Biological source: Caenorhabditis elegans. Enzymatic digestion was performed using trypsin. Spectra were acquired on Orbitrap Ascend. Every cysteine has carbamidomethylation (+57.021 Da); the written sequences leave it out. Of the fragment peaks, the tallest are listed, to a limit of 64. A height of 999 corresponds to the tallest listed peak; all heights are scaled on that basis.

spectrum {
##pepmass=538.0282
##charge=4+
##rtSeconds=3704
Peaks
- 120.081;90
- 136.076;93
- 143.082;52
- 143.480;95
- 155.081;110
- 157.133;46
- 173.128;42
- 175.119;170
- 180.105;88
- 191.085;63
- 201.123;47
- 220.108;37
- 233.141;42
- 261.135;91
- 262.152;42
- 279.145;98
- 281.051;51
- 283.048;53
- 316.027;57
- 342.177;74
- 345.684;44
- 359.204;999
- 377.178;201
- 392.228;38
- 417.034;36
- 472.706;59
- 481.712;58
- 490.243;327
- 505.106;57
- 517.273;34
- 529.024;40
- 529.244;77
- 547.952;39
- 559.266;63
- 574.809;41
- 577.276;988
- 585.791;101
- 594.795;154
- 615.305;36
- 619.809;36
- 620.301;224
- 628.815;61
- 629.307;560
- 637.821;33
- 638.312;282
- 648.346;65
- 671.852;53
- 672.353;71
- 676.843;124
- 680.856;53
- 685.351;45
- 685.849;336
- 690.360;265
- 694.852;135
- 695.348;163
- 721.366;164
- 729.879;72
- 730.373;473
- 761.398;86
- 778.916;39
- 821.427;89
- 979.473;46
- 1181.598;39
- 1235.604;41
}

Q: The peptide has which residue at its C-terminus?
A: The residue is arginine (R).

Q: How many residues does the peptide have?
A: Length: 19 residues.

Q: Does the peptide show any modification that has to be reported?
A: Yes, it bears carbamylation on the N-terminus.

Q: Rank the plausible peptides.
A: (carb)-VHINGCHTLLSLALSMPSR (good)

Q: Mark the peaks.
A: b1 at 143.082, internal-LS-CO at 173.128, y1 at 175.119, y3++ at 180.105, internal-LS at 201.123, y2 at 262.152, y3-NH3 at 342.177, y6++ at 345.684, y3 at 359.204, b8-H2O++ at 472.706, b8++ at 481.712, y4 at 490.243, y5-H2O at 559.266, y5 at 577.276, b10-H2O++ at 585.791, b10++ at 594.795, b11-H2O++ at 629.307, b11++ at 638.312, y6-H2O at 672.353, b12-H2O++ at 685.849, y6 at 690.360, b12++ at 694.852, b12++ M+1 at 695.348, b13-H2O++ at 721.366, b13++ at 730.373, y7 at 761.398, b15-H2O++ at 821.427

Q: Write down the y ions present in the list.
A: y1, y2, y3, y4, y5, y6 and y7.